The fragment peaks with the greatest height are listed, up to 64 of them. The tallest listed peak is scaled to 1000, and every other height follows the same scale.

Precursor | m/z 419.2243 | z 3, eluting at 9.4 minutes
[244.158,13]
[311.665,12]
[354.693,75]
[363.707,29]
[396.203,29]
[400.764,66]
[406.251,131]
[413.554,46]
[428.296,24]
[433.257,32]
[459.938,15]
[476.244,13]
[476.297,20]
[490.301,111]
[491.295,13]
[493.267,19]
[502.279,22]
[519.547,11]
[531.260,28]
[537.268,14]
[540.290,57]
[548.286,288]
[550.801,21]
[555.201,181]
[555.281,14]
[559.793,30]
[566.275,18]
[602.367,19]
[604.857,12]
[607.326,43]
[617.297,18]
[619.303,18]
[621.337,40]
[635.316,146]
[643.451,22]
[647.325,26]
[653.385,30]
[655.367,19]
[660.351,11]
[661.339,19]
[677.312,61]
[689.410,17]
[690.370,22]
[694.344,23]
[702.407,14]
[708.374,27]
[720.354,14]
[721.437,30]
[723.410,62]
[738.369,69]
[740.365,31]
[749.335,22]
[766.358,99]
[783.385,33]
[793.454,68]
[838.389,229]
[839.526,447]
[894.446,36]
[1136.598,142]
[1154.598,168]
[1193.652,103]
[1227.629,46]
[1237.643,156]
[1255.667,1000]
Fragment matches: 490.301 y5, 621.337 y6 +M, 708.374 y7 +S, 354.693 y7++, 433.257 b3 +RLY, 548.286 b4 +D, 635.316 b5 +S, 766.358 b6 +M, 894.446 b7 +K, 476.244 b8++ +G, 540.290 b9++ +K, 1136.598 b10 +G, 690.370 y7-H2O, 531.260 b4-NH3, 617.297 b5-H2O, 749.335 b6-NH3, 559.793 b10-H2O++, 607.326 a5, 738.369 a6, 413.554 precursor-NH3+++, 1255.667 precursor
Plausible peptides:
1) RLYDSMKGKGT, 99%
Formula: C53H90N16O17S; Backbone bonds with an ion: 8 of 10; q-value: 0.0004; Source protein: Annexin A2 (ANXA2, P07355); Species: Homo sapiens; Residues whose order the peaks leave open: R1-Y3

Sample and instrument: Taxon: Homo sapiens. The study asks how interferon-alpha changes the HLA class I peptide repertoire presented by pancreatic beta cells, relevant to type 1 diabetes. This dataset holds the validation arm: HLA-I-bound peptides eluted from untreated primary human islet preparations from two non-diabetic donors, each injected twice. The sample: material: pancreatic islets; clinical group: non-diabetic donor; treatment: none (untreated); extract: HLA class I-bound peptides (W6/32 immunoprecipitation). Peptides analyzed as is, no protease digest. The instrument was timsTOF SCP.